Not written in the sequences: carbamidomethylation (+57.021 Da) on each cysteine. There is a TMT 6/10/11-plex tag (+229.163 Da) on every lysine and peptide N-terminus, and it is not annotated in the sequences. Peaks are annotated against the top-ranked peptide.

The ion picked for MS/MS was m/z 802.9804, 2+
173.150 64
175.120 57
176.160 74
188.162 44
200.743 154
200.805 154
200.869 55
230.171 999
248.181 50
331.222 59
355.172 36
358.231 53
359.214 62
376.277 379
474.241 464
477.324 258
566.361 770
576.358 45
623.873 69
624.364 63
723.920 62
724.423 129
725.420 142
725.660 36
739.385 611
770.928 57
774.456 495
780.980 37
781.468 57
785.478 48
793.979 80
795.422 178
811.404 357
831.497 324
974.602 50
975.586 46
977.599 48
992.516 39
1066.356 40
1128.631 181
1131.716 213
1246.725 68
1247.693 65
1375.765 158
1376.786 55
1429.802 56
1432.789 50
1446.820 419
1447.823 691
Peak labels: 376.28 [y(1) +K], 477.32 [y(2) +T], 774.46 [y(5) +PAE], 1131.72 [y(6) +K], 566.36 [y(6)++], 623.87 [y(7)++ +D], 359.21 [b(1) +E], 474.24 [b(2) +D], 831.50 [b(3) +K], 1128.63 [b(6) +PAE], 331.22 [a(1)], 793.98 [p-H2O++], 230.17 [tag ion]
Best hit: EDKPAETK
Match confidence: 98%
Modifications: only the fixed ones; Formula: C62[13C]12H124N13[15N]3O22; Monoisotopic mass: 1603.9390 Da; Precursor error: +4.5 ppm; Bonds covered: 5 of 7; Protein match: LIM domain and actin-binding protein 1 (LIMA1, Q9UHB6); Location: 519-526; Species: Homo sapiens

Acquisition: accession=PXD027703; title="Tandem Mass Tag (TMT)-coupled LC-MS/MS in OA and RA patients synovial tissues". Taxon: Homo sapiens. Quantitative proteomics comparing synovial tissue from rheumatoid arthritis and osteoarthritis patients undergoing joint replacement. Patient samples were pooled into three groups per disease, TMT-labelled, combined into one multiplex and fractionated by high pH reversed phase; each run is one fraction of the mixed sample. Conditions of this sample: run type: fraction series; material: synovial tissue; mixed groups: rheumatoid arthritis pools and osteoarthritis pools; extract: high pH reversed-phase peptide fraction. Cleaved with trypsin. The peptide ions were fragmented by HCD; the mass spectrometer was Q Exactive.